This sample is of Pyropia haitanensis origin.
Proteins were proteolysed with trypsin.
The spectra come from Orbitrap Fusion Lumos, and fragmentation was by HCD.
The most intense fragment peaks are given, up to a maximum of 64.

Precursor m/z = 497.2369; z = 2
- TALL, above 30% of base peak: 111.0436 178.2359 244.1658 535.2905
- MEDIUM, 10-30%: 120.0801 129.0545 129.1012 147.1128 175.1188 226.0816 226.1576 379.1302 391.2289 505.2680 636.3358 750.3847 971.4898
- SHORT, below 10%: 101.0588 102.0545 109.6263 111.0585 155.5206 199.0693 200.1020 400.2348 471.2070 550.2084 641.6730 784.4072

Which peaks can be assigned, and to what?
147.1128 [y1], 244.1658 [y2], 391.2289 [y3], 535.2905 [y5], 636.3358 [y6], 750.3847 [y7], 129.1012 [y1-H2O], 226.0816 [b2-H2O], 102.0545 [a1], 120.0801 [Imm-F]

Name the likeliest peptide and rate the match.
ENNTGSFPK
How sure: 99%

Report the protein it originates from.
Uncharacterized protein (I4F81_005478, A0ACC3BZK3, Pyropia yezoensis), residues 431 to 439.

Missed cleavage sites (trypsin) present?
Missed sites: 0.

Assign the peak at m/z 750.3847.
The identity of the m/z 750.3847 peak is y7: the last 7 residues (NTGSFPK), charge 1+.

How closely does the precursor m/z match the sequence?
Computed m/z 497.2354, giving +2.9 ppm error.